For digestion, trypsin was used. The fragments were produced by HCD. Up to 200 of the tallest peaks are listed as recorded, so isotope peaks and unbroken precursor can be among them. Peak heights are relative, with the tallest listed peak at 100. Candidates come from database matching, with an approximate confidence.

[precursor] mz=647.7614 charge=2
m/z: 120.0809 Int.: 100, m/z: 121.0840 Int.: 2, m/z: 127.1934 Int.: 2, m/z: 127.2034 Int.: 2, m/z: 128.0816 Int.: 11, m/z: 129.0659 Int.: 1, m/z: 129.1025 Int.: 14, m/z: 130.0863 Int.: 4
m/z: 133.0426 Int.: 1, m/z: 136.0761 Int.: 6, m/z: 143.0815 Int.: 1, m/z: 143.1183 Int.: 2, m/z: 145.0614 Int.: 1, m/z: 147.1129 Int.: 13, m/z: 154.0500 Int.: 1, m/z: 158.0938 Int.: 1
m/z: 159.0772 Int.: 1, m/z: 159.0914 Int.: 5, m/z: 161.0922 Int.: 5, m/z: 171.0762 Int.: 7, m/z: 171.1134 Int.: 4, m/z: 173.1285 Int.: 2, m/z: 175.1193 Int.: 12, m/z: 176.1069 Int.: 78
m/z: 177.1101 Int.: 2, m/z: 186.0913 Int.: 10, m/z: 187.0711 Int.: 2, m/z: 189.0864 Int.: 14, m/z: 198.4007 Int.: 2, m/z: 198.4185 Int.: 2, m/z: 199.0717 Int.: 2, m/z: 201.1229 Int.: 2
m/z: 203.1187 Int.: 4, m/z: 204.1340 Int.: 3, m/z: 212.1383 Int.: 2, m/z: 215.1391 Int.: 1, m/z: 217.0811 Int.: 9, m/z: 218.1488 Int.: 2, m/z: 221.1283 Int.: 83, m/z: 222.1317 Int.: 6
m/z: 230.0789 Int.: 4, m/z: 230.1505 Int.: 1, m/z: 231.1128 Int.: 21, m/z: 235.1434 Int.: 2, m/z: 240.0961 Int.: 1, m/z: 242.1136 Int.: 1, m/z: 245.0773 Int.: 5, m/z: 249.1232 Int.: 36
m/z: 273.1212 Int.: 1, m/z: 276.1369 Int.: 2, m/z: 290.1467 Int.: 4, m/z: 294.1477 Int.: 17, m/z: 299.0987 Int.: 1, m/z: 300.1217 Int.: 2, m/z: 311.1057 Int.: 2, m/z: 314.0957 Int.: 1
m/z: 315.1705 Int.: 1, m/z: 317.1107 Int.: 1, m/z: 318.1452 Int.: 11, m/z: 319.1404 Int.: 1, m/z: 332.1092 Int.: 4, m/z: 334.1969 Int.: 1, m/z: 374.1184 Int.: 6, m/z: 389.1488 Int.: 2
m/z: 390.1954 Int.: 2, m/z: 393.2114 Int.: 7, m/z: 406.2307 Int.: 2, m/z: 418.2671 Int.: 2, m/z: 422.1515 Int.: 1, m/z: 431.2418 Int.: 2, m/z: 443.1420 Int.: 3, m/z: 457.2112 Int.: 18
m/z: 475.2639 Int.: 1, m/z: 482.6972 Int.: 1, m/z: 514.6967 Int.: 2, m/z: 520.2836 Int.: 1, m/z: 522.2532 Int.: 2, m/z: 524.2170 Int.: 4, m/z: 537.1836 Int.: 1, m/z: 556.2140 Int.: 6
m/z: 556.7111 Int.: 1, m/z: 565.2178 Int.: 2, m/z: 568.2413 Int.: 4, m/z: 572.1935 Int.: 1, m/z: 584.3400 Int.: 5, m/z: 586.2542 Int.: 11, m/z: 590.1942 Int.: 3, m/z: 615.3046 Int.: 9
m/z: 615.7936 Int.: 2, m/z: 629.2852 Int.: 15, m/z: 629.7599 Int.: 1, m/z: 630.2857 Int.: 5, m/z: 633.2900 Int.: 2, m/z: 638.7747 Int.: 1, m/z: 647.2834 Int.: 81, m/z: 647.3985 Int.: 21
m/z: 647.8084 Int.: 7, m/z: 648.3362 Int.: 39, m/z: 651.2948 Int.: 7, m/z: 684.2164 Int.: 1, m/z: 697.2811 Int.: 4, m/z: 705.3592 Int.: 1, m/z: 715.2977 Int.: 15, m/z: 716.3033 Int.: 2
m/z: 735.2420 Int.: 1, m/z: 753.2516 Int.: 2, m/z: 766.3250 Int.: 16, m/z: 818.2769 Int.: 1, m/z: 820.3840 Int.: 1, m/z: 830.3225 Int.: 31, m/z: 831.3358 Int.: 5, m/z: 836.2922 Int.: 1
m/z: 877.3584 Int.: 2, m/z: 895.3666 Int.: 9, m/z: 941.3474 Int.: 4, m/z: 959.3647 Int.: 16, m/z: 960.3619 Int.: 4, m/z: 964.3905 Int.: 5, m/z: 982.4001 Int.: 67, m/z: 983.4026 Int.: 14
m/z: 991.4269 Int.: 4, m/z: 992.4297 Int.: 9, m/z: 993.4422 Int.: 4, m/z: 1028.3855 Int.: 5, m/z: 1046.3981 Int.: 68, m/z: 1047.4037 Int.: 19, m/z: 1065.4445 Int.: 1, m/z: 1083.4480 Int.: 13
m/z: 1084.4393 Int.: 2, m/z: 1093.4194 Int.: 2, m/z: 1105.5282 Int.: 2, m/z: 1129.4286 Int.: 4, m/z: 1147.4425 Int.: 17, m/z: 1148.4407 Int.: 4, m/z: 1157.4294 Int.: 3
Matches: {"FTSEDEEYM[Oxidation]K": "secure, 99%"}
PTMs: oxidation on M9
Monoisotopic mass: 1293.5071 Da
Intensity explained: 62%
Bonds covered: 9 of 9
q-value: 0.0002
Ion assignments: immonium F 120.0809 | immonium F isotope 121.0840 | y1-18 129.1025 | y1-17 130.0863 | immonium Y 136.0761 | y1 147.1129 | internal-TS-28 161.0922 | internal-TS-18 171.0762 | internal-TS 189.0864 | internal-SE-18 199.0717 | internal-SE 217.0811 | a2 221.1283 | a2 isotope 222.1317 | y2-64 230.1505 | b2-18 231.1128 | internal-ED 245.0773 | b2 249.1232 | y2-18 276.1369 | y2 294.1477 | internal-YM[Oxidation] 311.1057 | internal-SED-18 314.0957 | b3-18 318.1452 | internal-SED 332.1092 | internal-EDE 374.1184 | y3-64 393.2114 | y3 457.2112 | y8-18^2+ 514.6967 | y4-64 522.2532 | internal-DEEY 537.1836 | y9-18^2+ 565.2178 | y4-18 568.2413 | y4 586.2542 | y5-64 651.2948 | y5-18 697.2811 | y5 715.2977 | y5 isotope 716.3033 | y6-64 766.3250 | y6 830.3225 | y7-64 895.3666 | y7-18 941.3474 | y7 959.3647 | y7 isotope 960.3619 | y8-64 982.4001 | y8-64 isotope 983.4026 | y8-18 1028.3855 | y8 1046.3981 | y8 isotope 1047.4037 | y9-64 1083.4480 | y9-18 1129.4286 | y9 1147.4425 | y9 isotope 1148.4407